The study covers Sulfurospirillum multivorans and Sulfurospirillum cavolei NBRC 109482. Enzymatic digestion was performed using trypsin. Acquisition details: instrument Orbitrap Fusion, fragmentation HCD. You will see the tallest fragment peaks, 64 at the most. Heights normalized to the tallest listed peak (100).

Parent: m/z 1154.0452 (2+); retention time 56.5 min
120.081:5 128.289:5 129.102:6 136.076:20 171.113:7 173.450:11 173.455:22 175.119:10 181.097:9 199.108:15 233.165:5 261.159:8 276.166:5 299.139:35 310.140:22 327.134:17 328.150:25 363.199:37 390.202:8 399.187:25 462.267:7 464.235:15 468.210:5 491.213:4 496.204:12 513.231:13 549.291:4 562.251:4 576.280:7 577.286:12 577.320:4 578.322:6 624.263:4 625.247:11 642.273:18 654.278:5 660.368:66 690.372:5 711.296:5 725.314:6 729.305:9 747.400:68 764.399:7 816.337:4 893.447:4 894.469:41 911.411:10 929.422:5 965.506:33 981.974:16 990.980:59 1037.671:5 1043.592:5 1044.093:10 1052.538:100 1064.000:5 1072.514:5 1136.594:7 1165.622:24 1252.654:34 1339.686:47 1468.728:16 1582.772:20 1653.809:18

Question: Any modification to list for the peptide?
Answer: None to report.

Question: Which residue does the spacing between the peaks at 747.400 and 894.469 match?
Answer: Gap 147.069: phenylalanine (F), residue mass 147.068.

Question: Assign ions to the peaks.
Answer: y1 175.119, y2 276.166, y3 363.199, y4 462.267, y6 660.368, y7 747.400, y8 894.469, y9 965.506, y10 1052.538, y11 1165.622, y12 1252.654, y13 1339.686, y14 1468.728, y15 1582.772, y16 1653.809, y19^2 990.980, y20^2 1072.514, b2 327.134, b5 654.278, b6 725.314, y19-18^2 981.974, y20-17^2 1064.000, a2 299.139, internal PT-28 171.113, internal PT-18 181.097, internal PT 199.108, internal PTE-18 310.140, internal PTE 328.150, internal PTEA 399.187, internal YPTE 491.213, internal PTEAN 513.231, internal PTEANE 642.273, immonium F 120.081, immonium Y 136.076

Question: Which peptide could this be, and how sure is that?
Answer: YYPTEANESSISAFSPTVSTR (0.99)

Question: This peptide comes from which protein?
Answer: Heat shock protein Hsp20 (SMUL_0547, A0AA86AL32, Sulfurospirillum multivorans), residues 22 to 42.

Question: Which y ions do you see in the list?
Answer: y1, y2, y3, y4, y6, y7, y8, y9, y10, y11, y12, y13, y14, y15, y16, y19 and y20.